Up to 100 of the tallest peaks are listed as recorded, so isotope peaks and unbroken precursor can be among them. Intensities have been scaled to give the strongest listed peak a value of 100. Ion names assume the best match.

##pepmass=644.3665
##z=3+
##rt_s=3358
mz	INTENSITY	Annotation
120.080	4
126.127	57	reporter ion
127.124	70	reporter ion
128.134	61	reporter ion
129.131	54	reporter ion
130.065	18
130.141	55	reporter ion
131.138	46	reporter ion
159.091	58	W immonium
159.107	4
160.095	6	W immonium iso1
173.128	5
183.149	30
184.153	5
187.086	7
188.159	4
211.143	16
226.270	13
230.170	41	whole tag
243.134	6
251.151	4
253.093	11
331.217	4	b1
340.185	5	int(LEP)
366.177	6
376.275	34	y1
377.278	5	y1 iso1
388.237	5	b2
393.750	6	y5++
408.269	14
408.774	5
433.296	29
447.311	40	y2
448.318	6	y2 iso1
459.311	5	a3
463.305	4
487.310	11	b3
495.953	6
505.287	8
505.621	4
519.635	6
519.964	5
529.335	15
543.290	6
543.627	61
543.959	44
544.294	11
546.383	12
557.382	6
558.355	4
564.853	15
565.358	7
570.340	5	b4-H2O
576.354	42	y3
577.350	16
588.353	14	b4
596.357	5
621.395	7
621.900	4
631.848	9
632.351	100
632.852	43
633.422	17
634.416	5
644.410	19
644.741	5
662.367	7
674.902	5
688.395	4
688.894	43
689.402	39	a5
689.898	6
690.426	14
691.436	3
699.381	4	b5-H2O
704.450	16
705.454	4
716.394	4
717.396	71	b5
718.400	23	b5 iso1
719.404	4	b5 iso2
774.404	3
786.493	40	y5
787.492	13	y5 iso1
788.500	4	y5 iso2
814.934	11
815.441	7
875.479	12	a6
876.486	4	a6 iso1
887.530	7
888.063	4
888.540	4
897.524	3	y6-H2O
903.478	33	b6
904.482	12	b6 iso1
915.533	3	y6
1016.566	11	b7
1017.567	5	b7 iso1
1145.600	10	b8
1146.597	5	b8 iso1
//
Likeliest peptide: [+229.1629]-TGVTEWLEPLEAK[+229.1629] [very high]
Modifications: a TMT 6/10/11-plex tag on the N-terminus and a TMT 6/10/11-plex tag on K13 | Calculated mass: 1930.0817 Da | Cleavages seen: 11 of 12 | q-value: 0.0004 | Protein's organism: Homo sapiens | Neutral mass: 1930.078 Da | Stretches of unproven order: P9-L10

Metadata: The biological material was derived from Homo sapiens. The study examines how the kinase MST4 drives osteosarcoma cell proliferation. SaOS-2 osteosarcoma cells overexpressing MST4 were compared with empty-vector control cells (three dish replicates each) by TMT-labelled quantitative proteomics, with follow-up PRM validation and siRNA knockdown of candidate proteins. Sample details: strain: SaOS-2; material: osteosarcoma cells; tmt mix: MST4 overexpression and empty vector control, three replicates each. Proteolysis: trypsin. Setup: Orbitrap Fusion, HCD.